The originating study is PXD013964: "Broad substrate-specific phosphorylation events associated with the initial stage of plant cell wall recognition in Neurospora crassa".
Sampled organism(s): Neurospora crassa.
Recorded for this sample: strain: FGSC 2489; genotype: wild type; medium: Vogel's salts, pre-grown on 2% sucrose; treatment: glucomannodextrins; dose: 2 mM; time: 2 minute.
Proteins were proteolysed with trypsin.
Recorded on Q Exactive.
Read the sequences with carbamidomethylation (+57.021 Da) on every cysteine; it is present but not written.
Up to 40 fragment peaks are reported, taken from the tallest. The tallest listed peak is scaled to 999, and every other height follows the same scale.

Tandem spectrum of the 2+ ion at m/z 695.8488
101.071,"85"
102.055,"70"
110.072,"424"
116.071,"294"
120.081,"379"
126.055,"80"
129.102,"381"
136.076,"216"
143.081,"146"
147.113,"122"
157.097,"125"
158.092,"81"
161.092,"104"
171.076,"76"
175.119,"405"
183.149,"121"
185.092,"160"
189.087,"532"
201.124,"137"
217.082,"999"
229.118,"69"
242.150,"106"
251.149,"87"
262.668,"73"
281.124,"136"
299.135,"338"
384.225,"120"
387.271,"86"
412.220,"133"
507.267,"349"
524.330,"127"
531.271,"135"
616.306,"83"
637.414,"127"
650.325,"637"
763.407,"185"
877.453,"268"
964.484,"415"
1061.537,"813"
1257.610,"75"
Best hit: SELPSNIE[+14.0157]GGAFR (very likely, 90%)
Mods: methylation on E8
Theoretical neutral mass: 1389.6888 Da
Matched intensity: 66%
Bonds covered: 8 of 12
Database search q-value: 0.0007
Protein match: 60S ribosomal protein L13 (un-25, Q7S709)
Residues: 171-183
Species: Neurospora crassa
Order taken from the database: S1-E2, G9-F12
What each peak is:
101.071,"85" "none"
102.055,"70" "imm. E"
110.072,"424" "none"
116.071,"294" "none"
120.081,"379" "imm. F"
126.055,"80" "none"
129.102,"381" "none"
136.076,"216" "none"
143.081,"146" "none"
147.113,"122" "none"
157.097,"125" "int. PS-28"
158.092,"81" "y(1)-17"
161.092,"104" "none"
171.076,"76" "none"
175.119,"405" "y(1)"
183.149,"121" "none"
185.092,"160" "int. PS"
189.087,"532" "a(2)"
201.124,"137" "none"
217.082,"999" "b(2)"
229.118,"69" "none"
242.150,"106" "none"
251.149,"87" "none"
262.668,"73" "none"
281.124,"136" "int. PSN-18"
299.135,"338" "int. PSN"
384.225,"120" "none"
387.271,"86" "none"
412.220,"133" "int. LPSN"
507.267,"349" "y(5)"
524.330,"127" "none"
531.271,"135" "y(10)^2"
616.306,"83" "none"
637.414,"127" "none"
650.325,"637" "y(6)"
763.407,"185" "y(7)"
877.453,"268" "y(8)"
964.484,"415" "y(9)"
1061.537,"813" "y(10)"
1257.610,"75" "none"